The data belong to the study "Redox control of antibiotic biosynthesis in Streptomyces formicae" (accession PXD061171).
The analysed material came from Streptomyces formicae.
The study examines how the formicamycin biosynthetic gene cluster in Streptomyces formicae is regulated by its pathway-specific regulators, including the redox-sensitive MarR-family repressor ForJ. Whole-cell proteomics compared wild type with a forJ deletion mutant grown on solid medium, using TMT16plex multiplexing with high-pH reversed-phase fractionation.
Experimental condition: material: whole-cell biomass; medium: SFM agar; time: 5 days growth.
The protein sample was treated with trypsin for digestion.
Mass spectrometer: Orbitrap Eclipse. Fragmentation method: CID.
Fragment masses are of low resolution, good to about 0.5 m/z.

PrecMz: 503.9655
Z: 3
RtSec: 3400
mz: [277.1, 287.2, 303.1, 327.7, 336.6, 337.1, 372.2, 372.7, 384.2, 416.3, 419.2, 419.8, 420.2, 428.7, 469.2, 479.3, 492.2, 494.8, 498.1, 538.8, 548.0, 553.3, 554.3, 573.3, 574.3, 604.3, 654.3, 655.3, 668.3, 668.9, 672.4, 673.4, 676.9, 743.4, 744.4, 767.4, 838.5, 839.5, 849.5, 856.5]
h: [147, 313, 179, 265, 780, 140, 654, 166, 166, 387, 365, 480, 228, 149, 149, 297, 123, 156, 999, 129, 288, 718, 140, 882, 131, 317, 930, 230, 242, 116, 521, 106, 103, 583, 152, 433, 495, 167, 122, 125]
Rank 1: (tmtpro)-NPGVALTHLQR (prob. 99%)
Modified residues: a TMTpro tag on the N-terminus | Precursor mass error: -0.1 ppm | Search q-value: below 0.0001 | Protein match: Putative small membrane protein (KY5_3726, A0A291QB96)
Assignments:
303.1,y2
416.3,y3
553.3,y4
654.3,y5
327.7,y5 2+
767.4,y6
384.2,y6 2+
838.5,y7
419.8,y7 2+
469.2,y8 2+
419.2,b1
573.3,b3
672.4,b4
743.4,b5
372.2,b5 2+
856.5,b6
428.7,b6 2+
479.3,b7 2+
548.0,b8 2+
604.3,b9 2+
668.3,b10 2+
538.8,b8-H2O 2+
554.3,y4 isotope
574.3,b3 isotope
673.4,b4 isotope
744.4,b5 isotope
839.5,y7 isotope